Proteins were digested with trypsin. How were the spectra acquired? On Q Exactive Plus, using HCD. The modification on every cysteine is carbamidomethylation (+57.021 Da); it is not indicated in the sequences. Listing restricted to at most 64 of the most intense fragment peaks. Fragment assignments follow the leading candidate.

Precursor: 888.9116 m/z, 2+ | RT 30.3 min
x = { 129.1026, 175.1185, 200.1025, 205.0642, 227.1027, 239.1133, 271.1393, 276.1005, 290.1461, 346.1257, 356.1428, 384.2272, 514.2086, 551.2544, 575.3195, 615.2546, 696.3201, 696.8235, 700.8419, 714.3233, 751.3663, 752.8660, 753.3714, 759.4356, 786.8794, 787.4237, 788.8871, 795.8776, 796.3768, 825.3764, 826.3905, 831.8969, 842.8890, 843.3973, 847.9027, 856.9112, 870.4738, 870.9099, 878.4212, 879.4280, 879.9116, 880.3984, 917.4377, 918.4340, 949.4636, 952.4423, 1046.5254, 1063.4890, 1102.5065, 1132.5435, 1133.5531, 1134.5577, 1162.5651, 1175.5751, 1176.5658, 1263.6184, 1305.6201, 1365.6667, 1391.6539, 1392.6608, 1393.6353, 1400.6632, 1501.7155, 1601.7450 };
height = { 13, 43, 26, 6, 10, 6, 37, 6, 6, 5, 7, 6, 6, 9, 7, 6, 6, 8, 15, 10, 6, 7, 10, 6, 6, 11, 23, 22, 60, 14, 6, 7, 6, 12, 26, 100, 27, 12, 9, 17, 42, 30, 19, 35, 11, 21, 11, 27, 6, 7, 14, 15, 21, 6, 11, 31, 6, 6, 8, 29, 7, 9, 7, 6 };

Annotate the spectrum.
y1+ 175.1185, y2+ 290.1461, y5+ 575.3195, y8+ 878.4212, y9+ 949.4636, y10+ 1063.4890, y11+ 1162.5651, y12+ 1263.6184, y13+ 1400.6632, y13++ 700.8419, y14+ 1501.7155, y14++ 751.3663, y15++ 786.8794, b2+ 205.0642, b3+ 276.1005, b5+ 514.2086, b6+ 615.2546, b7+ 714.3233, b6-CH4SO+ 551.2544, b7-H2O+ 696.3201, p-CH4SO++ 856.9112, p-H2O++ 879.9116, p-NH3++ 880.3984

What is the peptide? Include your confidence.
1. M[Oxidation]GATHTVNASSESVVDR - 99%

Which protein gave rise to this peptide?
Enoyl reductase (ER) domain-containing protein (AXG93_3426s1230, A0A176VC57), residues 291 to 307 (shared; other genes: 1).

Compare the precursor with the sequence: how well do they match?
The expected m/z is 888.9127, making the error -1.2 ppm.

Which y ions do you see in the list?
y1, y2, y5, y8, y9, y10, y11, y12, y13, y14 and y15.